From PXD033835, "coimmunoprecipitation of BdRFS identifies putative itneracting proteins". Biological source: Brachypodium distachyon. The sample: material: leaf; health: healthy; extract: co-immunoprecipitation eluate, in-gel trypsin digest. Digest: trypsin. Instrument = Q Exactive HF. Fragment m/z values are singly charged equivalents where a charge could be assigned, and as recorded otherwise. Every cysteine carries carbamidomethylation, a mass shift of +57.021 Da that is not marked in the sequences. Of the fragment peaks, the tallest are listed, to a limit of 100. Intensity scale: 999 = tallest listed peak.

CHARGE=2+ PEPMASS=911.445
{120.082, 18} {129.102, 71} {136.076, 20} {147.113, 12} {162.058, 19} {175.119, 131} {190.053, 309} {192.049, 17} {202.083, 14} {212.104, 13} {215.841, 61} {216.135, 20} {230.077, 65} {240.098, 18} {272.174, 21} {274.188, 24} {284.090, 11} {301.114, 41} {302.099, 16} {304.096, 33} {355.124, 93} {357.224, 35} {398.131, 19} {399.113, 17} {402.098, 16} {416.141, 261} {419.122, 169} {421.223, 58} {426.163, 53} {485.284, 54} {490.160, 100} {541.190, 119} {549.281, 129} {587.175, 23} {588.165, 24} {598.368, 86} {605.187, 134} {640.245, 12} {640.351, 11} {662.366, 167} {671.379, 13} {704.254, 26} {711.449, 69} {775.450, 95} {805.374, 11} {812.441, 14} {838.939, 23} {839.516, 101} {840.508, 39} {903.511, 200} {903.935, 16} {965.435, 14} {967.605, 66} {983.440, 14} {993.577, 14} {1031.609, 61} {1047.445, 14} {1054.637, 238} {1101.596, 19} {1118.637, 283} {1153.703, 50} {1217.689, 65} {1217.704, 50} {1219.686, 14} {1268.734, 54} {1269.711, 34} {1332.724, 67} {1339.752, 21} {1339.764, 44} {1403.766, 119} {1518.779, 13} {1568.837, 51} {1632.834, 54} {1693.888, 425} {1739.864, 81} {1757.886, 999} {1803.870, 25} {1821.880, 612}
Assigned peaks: 162.058 [a1]; 175.119 [y1]; 190.053 [b1]; 240.098 [b2-64]; 274.188 [y2]; 301.114 [int NDA]; 302.099 [int DAD]; 304.096 [b2]; 355.124 [b3-64]; 357.224 [y3-64]; 402.098 [b3-17]; 416.141 [int NDAD]; 419.122 [b3]; 421.223 [y3]; 426.163 [b4-64]; 485.284 [y4-64]; 490.160 [b4]; 541.190 [b5-64]; 549.281 [y4]; 587.175 [b5-18]; 588.165 [b5-17]; 598.368 [y5-64]; 605.187 [b5]; 662.366 [y5]; 704.254 [b6]; 711.449 [y6-64]; 775.450 [y6]; 903.511 [y7]; 967.605 [y8-64]; 983.440 [b9-64]; 1031.609 [y8]; 1047.445 [b9]; 1054.637 [y9-64]; 1118.637 [y9]; 1153.703 [y10-64]; 1217.704 [y10]; 1268.734 [y11-64]; 1332.724 [y11]; 1339.764 [y12-64]; 1403.766 [y12]; 1568.837 [y14-64]; 1632.834 [y14]; 1821.880 [prec]
First choice: [Acetyl]-M[Oxidation]NDADVSKQILQM[Oxidation]VR - secure
Formula: C74H128N22O27S2
Theoretical neutral mass: 1820.8761 Da
Explained intensity: 65%
Backbone bonds with an ion: 14 of 14
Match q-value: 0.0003
Protein: Vacuolar ATP synthase subunit E (LOC100841638, A0A0Q3GCU2)
Residues: 1-15
Organism: Brachypodium distachyon
Precursor neutral mass: 1820.875 Da
Residues the ladder does not order: none